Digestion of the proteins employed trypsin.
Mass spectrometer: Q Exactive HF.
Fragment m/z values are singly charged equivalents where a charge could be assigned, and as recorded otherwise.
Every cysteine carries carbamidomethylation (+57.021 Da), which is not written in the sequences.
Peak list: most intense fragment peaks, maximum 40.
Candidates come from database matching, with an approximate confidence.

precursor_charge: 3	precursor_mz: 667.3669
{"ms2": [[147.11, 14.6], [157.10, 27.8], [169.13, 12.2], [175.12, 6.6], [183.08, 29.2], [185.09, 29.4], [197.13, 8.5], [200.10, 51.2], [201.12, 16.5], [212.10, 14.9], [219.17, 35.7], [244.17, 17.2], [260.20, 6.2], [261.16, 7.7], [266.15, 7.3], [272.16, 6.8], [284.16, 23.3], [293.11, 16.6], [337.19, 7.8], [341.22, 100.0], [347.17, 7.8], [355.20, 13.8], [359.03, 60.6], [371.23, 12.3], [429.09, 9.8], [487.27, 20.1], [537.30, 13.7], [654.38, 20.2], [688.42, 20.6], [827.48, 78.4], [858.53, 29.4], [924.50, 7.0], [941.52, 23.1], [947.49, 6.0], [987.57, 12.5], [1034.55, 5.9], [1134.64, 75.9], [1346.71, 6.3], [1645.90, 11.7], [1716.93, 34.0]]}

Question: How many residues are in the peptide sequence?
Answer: 18 residues.

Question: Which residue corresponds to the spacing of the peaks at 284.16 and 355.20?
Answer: The step is 71.04; alanine (A) has residue mass 71.04 and matches it.

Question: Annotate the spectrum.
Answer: 147.11 y1 | 157.10 a2 | 169.13 int. PV-CO | 185.09 b2 | 197.13 int. PV | 201.12 int. SI | 212.10 int. NP | 244.17 y2 | 266.15 b3-H2O | 272.16 int. ASI | 284.16 b3 | 293.11 int. YE | 337.19 b4-H2O | 341.22 y3 | 355.20 b4 | 371.23 int. VASI | 487.27 int. PNFK | 537.30 b6-H2O | 654.38 b7 | 827.48 y7 | 924.50 y8-NH3 | 941.52 y8 | 1346.71 y11 | 1645.90 y14 | 1716.93 y15

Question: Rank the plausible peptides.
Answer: SPVASIVYELNPNFKPPK
Probability: 0.99
Other contenders: none

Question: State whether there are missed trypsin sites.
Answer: None present.

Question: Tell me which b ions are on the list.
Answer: b2, b3, b4 and b7.

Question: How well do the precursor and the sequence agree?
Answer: +0.5 ppm, based on a calculated m/z of 667.3666.